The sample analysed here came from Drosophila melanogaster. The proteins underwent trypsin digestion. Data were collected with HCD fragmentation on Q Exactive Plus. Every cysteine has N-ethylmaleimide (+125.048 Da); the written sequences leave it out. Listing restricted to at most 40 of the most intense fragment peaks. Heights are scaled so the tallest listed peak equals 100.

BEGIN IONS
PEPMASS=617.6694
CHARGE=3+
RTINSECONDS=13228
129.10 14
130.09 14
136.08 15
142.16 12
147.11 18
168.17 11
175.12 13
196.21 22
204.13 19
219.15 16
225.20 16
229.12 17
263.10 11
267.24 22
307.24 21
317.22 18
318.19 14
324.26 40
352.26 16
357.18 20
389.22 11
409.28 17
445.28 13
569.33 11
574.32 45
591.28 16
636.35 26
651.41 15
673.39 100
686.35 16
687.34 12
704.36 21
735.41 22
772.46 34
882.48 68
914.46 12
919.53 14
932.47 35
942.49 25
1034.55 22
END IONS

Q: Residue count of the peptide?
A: Its length is 16 residues.

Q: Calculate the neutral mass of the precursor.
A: M = (m/z − 1.00728) × 3 = 1849.986 Da.

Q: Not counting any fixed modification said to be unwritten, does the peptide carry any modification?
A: No modifications to list.

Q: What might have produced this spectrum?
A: QFLSDLLDFVVEQIGK
Conf.: 99%
Also possible: nothing close

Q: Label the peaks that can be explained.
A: 129.10 (y_1-H2O), 130.09 (y_1-NH3), 147.11 (y_1), 204.13 (y_2), 229.12 (int. DL), 263.10 (int. DF), 317.22 (y_3), 357.18 (int. VEQ), 389.22 (b_3), 445.28 (y_4), 574.32 (y_5), 591.28 (b_5), 673.39 (y_6), 686.35 (b_6-H2O), 687.34 (b_6-NH3), 704.36 (b_6), 772.46 (y_7), 914.46 (b_8-H2O), 919.53 (y_8), 932.47 (b_8), 1034.55 (y_9)

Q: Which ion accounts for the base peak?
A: At m/z 673.39 the ion is y_6, which denotes the last 6 residues (VEQIGK), charge 1+.

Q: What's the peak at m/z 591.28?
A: The peak at m/z 591.28 is assigned to b_5, which represents the first 5 residues (QFLSD), charge 1+.